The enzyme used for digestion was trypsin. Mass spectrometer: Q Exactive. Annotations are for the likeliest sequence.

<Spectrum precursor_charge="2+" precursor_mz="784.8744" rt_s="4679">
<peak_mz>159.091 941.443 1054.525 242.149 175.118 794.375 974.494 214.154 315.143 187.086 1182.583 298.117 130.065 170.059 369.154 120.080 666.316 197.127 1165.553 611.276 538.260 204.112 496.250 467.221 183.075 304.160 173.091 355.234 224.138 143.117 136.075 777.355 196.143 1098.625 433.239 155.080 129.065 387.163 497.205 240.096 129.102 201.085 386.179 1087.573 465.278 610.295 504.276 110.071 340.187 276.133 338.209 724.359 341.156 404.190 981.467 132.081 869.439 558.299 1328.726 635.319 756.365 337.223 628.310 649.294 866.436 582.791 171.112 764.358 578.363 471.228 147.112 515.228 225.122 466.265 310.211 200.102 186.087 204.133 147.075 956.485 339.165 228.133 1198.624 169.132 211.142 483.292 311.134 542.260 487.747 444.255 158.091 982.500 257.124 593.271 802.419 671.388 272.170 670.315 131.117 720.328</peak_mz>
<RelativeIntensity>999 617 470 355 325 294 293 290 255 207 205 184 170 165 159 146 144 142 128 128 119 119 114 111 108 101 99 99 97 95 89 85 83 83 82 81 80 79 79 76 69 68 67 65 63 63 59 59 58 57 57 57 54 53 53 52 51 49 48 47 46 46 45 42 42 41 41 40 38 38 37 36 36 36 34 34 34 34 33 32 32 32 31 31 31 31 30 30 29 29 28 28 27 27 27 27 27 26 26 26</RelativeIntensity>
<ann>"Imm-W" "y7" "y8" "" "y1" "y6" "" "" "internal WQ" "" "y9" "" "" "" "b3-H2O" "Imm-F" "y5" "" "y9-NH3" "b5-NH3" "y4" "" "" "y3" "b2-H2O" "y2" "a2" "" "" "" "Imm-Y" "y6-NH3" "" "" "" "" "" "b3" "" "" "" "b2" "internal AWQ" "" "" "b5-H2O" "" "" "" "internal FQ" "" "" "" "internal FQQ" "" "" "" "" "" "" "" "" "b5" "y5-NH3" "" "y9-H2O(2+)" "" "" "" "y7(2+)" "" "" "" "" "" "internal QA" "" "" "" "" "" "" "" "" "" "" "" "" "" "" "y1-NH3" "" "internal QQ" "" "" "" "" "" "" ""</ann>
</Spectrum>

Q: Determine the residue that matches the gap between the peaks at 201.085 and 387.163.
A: Delta = 186.078; match: tryptophan (W) (residue mass 186.079).

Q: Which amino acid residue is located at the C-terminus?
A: Arginine, symbol R.

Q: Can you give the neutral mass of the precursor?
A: From (m/z − 1.00728) × 2 we get 1567.734 Da.

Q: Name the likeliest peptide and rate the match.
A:
1) EAWQLFQQAYER, 99%
Looks chimeric with: QIIQLPLEMAGATGK, 2+, precursor 785.43. Ions: 147.11 [y1], 204.13 [y2], 242.15 [b2], 355.23 [b3], 433.24 [y5], 483.29 [b4], 504.28 [y6], 635.32 [y7], 764.36 [y8], 974.49 [y10], 1087.57 [y11]